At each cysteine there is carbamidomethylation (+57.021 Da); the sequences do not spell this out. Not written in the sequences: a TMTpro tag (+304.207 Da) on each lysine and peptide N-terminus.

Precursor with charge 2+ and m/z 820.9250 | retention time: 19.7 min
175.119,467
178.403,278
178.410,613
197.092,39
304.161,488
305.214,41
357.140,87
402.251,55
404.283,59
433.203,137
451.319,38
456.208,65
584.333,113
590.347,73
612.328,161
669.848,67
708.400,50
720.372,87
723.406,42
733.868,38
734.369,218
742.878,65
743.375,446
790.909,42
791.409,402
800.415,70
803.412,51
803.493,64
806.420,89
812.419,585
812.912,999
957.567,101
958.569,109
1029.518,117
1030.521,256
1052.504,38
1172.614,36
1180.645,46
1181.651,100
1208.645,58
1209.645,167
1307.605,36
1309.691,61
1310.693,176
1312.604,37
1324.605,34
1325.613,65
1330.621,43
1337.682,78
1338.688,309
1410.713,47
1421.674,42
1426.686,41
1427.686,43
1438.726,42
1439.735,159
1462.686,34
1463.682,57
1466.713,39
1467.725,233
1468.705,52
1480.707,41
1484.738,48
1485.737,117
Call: VGEPVALSEEER + a sodium ion in place of a proton (+21.982 Da) (site open) (confidence 40%); alternatively other (confidence 60%)
Neutral mass: 1639.835 Da
Ion assignments:
175.119  y(1)
304.161  y(2)
305.214  tag ion
404.283  b(1)
433.203  y(3)
584.333  a(3)
612.328  b(3)
1029.518  y(9)
1180.645  a(9)
1208.645  b(9)
1309.691  a(10)
1337.682  b(10)

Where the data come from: Sample species: Homo sapiens. Protein cleavage by trypsin. Fragmentation by HCD; spectra measured on Orbitrap Fusion Lumos.